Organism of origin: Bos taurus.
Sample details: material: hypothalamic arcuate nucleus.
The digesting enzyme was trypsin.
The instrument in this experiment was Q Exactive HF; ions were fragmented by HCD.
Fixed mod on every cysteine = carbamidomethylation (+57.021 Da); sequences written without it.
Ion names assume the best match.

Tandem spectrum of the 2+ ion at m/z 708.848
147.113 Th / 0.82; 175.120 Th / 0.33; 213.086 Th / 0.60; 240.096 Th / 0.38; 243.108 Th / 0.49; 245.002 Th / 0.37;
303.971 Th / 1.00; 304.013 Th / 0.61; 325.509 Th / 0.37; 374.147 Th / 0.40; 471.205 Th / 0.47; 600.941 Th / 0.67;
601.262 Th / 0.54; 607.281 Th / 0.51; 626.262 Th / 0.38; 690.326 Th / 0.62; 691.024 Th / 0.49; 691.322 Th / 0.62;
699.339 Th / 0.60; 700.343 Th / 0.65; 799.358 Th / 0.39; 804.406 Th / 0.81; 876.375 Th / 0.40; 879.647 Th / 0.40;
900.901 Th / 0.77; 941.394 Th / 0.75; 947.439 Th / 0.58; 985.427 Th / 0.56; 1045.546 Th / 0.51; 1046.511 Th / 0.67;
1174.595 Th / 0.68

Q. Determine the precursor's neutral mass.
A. Evaluating 2 × (m/z − 1.00728) gives 1415.681 Da.

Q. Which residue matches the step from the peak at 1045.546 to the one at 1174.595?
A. Spacing 129.049 -> glutamate (E), residue mass 129.043.

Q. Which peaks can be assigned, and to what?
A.
y1	175.12
b2	243.11
y5	691.32
prec-NH3 2+	700.34
y6	804.41
y8	1045.55
y9	1174.60

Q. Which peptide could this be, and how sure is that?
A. NQEQILQEVCR (prob. 0.99)

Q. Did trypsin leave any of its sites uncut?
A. Zero.